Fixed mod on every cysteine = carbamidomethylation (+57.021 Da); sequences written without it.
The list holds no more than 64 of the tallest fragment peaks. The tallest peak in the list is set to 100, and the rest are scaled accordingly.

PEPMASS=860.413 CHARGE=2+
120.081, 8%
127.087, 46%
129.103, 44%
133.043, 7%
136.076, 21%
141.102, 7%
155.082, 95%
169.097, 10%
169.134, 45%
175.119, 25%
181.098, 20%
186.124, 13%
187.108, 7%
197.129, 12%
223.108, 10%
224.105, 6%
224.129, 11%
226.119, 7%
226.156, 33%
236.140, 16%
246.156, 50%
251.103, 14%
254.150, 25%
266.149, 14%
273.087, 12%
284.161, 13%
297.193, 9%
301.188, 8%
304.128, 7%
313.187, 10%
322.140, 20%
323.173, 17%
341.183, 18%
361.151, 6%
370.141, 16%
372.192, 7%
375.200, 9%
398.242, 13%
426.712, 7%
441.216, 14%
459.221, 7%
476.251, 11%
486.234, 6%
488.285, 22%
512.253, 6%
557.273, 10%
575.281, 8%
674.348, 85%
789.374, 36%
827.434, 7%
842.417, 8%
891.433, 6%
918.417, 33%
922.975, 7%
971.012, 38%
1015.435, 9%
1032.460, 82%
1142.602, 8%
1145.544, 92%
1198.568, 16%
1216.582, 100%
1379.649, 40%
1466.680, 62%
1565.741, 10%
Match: GPVSYALNEDGELEAR (confidence 0.99)
Bonds covered: 13 of 15
Precursor neutral mass: 1718.811 Da
Annotation: a2 = 127.09; Y immonium = 136.08; b2 = 155.08; internal VS-H2O = 169.10; internal PV-CO = 169.13; y1 = 175.12; internal VS = 187.11; internal PV = 197.13; internal SY-CO = 223.11; a3 = 226.16; b3-H2O = 236.14; y2 = 246.16; internal SY = 251.10; b3 = 254.15; internal PVS-H2O = 266.15; internal PVS = 284.16; internal SYA-H2O = 304.13; a4 = 313.19; internal SYA = 322.14; b4-H2O = 323.17; b4 = 341.18; y3 = 375.20; b5-H2O = 486.23; y4 = 488.29; b6-H2O = 557.27; b6 = 575.28; y6 = 674.35; y7 = 789.37; y8 = 918.42; y9-NH3 = 1015.44; y9 = 1032.46; y10 = 1145.54; y11-H2O = 1198.57; y11 = 1216.58; y12 = 1379.65; y13 = 1466.68; y14 = 1565.74

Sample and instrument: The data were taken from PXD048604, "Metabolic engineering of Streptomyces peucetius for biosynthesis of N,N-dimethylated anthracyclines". Sample from Streptomyces peucetius subsp. caesius. Protein digestion was performed with trypsin. The measurements used Q Exactive HF as the mass spectrometer and HCD for fragmentation.